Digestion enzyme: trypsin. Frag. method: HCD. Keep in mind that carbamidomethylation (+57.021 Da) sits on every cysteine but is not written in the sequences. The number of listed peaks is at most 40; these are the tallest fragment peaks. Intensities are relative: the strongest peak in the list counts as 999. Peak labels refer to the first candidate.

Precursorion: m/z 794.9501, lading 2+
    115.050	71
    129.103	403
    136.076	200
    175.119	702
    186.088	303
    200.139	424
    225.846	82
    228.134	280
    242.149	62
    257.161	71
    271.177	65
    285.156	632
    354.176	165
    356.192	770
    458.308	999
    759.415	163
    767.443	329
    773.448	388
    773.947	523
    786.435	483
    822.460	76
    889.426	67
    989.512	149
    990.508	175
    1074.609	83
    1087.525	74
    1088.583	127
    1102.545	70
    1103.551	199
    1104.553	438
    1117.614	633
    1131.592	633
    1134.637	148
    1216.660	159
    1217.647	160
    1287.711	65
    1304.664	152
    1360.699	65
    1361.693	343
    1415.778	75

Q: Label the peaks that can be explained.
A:
m/z 115.050: b1
m/z 175.119: y1
m/z 186.088: b2
m/z 242.149: int. AVA
m/z 257.161: a3
m/z 271.177: y2-NH3
m/z 285.156: b3
m/z 356.192: b4
m/z 458.308: y4
m/z 767.443: y7
m/z 786.435: parent-NH3²⁺
m/z 822.460: b8
m/z 1117.614: y10-NH3
m/z 1131.592: b11
m/z 1134.637: y10
m/z 1287.711: y12-NH3

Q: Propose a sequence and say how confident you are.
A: [Carbamyl]-AAVAVPNRPPDAVLR
Assignment confidence: 90%

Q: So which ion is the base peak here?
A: Peak m/z 458.308 -> y4: the last 4 residues (AVLR), charge 1+.